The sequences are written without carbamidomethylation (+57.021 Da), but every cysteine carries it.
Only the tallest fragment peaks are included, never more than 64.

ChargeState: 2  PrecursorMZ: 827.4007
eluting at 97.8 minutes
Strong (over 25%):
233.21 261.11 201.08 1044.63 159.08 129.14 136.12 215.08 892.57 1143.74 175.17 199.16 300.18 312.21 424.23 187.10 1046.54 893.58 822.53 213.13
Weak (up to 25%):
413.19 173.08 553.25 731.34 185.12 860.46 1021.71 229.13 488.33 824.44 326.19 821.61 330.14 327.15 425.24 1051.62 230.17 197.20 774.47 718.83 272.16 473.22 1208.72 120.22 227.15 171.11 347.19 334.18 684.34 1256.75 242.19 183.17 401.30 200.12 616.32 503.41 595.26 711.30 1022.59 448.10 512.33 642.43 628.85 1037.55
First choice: MEADWEAGYLLTVR (probable)
PTMs: none
Calculated monoisotopic mass: 1652.7868 Da
Precursor error: +0.0 ppm
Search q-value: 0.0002
From protein: Acyl-CoA dehydrogenase (fadE23, I7G5N6)
Observed mass: 1652.787 Da
What each peak is: 233.21: a2, 261.11: b2, 159.08: imm(W), 136.12: imm(Y), 892.57: y8, 175.17: y1, 893.58: y8 13C, 1021.71: y9, 488.33: y4, 821.61: y7, 1022.59: y9 13C

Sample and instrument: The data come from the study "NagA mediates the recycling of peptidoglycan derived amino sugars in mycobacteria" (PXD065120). The sample was taken from Mycolicibacterium smegmatis. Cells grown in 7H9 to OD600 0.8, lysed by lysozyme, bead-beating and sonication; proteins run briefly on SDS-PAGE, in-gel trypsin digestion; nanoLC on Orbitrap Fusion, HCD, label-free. The sample was digested using trypsin. Data acquired on Orbitrap Fusion. Fragments were measured at unit resolution, so match them within 0.5 m/z.